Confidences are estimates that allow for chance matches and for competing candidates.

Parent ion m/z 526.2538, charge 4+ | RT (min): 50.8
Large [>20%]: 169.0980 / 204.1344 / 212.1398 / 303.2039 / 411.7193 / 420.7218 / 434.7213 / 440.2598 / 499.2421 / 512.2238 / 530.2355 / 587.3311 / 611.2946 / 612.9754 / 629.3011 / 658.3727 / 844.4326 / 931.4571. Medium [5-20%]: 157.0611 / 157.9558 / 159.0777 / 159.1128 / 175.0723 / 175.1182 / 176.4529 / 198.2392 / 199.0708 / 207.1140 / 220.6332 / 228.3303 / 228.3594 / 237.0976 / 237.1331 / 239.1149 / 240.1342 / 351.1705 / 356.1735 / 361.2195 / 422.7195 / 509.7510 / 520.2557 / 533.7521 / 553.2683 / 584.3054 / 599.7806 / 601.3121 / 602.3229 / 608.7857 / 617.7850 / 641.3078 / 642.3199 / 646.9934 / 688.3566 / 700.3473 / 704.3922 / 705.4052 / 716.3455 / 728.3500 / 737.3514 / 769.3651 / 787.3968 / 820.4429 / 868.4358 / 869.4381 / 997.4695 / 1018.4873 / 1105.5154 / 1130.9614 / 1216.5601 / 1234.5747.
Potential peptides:
- HTFSGVAS(-18.01)VESSSGEAFHVGK - 0.85
PTMs: dehydration on S8
Molecular formula: C92H136N26O31
Monoisotopic mass: 2100.9865 Da
Error: -0.2 ppm
Share of listed intensity explained: 63%
Organism: Bos taurus
Precursor neutral mass: 2100.986 Da
Stretches of unproven order: H1-T2, F3-G5, G20-K21
What each peak is: 157.0611 -> int SS-H2O; 169.0980 -> int S(-18.01)V; 175.0723 -> int SS; 204.1344 -> y2+; 220.6332 -> y4++; 237.1331 -> int HV; 239.1149 -> b2+; 240.1342 -> int VAS(-18.01); 303.2039 -> y3+; 356.1735 -> int AFH; 422.7195 -> y8++; 434.7213 -> b9++; 440.2598 -> y4+; 499.2421 -> b10++; 509.7510 -> y10++; 512.2238 -> b5-H2O+; 530.2355 -> b5+; 533.7521 -> b11-H2O++; 553.2683 -> y11++; 587.3311 -> y5+; 601.3121 -> a6+; 608.7857 -> y12-H2O++; 611.2946 -> b6-H2O+; 617.7850 -> y12++; 629.3011 -> b6+; 658.3727 -> y6+; 700.3473 -> b7+; 728.3500 -> y15-H2O++; 737.3514 -> y15++; 769.3651 -> b8+; 787.3968 -> y7+; 844.4326 -> y8+; 868.4358 -> b9+; 869.4381 -> b9+ iso1; 931.4571 -> y9+; 997.4695 -> b10+; 1018.4873 -> y10+; 1105.5154 -> y11+; 1216.5601 -> y12-H2O+; 1234.5747 -> y12+

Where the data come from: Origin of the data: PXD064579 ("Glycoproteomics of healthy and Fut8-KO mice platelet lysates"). The sample derives from Mus musculus. Conditions of this sample: material: platelet lysate; extract: HILIC glycopeptide enrichment of tryptic peptides. Digestion enzyme: trypsin. Instrument used: Orbitrap Exploris 480. Fragmentation used: HCD.